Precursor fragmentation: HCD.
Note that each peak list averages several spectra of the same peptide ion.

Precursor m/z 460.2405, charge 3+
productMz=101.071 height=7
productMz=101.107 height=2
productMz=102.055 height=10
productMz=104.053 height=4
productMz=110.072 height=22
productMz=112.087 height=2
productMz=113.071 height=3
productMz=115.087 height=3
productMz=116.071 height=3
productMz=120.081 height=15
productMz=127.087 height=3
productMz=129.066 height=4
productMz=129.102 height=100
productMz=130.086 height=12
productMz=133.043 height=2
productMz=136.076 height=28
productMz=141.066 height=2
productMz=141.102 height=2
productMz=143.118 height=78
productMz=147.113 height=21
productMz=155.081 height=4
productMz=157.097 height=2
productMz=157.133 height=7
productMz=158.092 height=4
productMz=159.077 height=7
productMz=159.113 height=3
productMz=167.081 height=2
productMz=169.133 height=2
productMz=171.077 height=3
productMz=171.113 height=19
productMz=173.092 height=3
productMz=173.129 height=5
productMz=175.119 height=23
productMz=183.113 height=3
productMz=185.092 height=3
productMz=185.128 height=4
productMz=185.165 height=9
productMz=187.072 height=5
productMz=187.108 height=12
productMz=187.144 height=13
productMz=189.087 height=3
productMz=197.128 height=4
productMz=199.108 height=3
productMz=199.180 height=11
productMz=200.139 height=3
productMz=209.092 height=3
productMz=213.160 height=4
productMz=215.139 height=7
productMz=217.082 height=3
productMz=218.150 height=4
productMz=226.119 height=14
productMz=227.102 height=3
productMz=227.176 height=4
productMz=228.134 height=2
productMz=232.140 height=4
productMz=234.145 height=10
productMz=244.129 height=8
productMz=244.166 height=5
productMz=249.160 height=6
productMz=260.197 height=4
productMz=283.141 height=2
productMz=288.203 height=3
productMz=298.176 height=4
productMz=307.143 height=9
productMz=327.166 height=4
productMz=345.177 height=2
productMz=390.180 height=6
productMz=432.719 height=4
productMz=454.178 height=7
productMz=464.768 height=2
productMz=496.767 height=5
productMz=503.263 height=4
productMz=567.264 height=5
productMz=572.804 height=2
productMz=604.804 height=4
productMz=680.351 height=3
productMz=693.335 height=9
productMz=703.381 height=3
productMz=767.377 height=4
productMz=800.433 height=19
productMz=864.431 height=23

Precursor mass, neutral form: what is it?
1377.700 Da, the result of (m/z minus 1.00728) times 3.

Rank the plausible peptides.
AVTDKPSLLM(ox)C(cam)K - high

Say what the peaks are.
immonium K (101.107); immonium M (104.053); y1-18 (129.102); y1-17 (130.086); immonium C(cam) (133.043); a2 (143.118); y1 (147.113); b2 (171.113); a3 (244.166); PSL internal (298.176); y2 (307.143); TDK-18 internal (327.166); TDK internal (345.177); y3-64 (390.180); y7^2+ (432.719); y3 (454.178); y8-64^2+ (464.768); y8^2+ (496.767); y4-64 (503.263); y4 (567.264); y10-64^2+ (572.804); y10^2+ (604.804); y5 (680.351); y6-64 (703.381); y6 (767.377); y7-64 (800.433); y7 (864.431)

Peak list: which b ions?
b2.

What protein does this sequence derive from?
Transketolase 1 (tktA, P27302), residues 233 to 244.

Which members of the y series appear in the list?
y1, y2, y3, y4, y5, y6, y7, y8 and y10.